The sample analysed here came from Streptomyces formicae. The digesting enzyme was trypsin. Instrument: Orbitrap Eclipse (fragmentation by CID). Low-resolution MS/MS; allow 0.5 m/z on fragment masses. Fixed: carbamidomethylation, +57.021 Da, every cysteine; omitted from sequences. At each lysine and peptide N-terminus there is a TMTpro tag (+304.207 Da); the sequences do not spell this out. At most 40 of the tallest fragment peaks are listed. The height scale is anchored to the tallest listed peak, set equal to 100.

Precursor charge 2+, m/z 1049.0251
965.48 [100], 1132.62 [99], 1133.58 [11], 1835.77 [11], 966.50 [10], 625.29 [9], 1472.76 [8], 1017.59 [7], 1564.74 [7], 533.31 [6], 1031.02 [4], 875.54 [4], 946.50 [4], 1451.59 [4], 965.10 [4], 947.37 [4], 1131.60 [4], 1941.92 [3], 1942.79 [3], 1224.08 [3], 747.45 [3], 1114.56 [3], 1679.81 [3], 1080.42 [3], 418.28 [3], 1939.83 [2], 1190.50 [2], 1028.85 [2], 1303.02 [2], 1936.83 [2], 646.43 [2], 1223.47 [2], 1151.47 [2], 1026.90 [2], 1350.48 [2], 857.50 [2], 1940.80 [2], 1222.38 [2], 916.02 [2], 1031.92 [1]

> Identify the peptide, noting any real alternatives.
1. LDLTQAADPGADTFDSR | very high

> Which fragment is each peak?
y5 625.29, y9 965.48, y10 1080.42, y11 1151.47, y13 1350.48, y14 1451.59, y15 1564.74, y16 1679.81, b1 418.28, b2 533.31, b3 646.43, b4 747.45, b5 875.54, b6 946.50, b7 1017.59, b8 1132.62, b12 1472.76, b15 1835.77, b5-H2O 857.50, b8-H2O 1114.56, y9 13C 966.50, b8 13C 1133.58

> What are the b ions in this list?
b1, b2, b3, b4, b5, b6, b7, b8, b12 and b15.

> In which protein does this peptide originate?
Aminopeptidase N (KY5_1979c, A0A291Q691), residues 25 to 41.

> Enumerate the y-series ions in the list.
y5, y9, y10, y11, y13, y14, y15 and y16.

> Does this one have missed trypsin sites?
No missed cleavages.